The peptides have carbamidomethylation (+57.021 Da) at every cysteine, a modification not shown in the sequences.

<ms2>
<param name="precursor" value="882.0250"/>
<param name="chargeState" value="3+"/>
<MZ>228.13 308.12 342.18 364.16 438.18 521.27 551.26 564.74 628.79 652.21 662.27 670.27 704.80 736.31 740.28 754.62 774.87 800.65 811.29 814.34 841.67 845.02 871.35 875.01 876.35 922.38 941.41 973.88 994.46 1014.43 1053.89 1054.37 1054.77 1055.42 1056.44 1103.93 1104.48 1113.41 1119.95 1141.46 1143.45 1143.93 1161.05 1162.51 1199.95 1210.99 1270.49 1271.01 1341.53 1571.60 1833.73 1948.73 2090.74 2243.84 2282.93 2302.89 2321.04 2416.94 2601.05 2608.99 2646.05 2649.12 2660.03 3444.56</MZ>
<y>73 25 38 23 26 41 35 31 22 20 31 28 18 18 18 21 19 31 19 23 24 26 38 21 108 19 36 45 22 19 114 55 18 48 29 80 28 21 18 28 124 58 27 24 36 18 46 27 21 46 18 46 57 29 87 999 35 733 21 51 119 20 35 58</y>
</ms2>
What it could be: {"NLNPVCGTDMNTYSNECTLCMK with a sodium ion in place of a proton (+21.982 Da); the site is not settled": "40%"}
Precursor neutral mass: 2643.053 Da
What each peak is:
- 438.18: y3
- 551.26: y4
- 1055.42: y8
- 973.88: y16++
- 1053.89: y17++
- 2302.89: y19
- 2416.94: y20
- 228.13: b2
- 342.18: b3
- 1143.45: y19-NH3++
- 1199.95: y20-H2O++
- 521.27: b5-NH3
- 1571.60: b14-H2O
- 876.35: precursor-NH3+++

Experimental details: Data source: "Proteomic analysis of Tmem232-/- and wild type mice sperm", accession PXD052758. The sample was sourced from Mus musculus. Digest: trypsin. Instrument of acquisition: timsTOF Pro. The software merged each recognised isotope cluster into one peak at charge 1.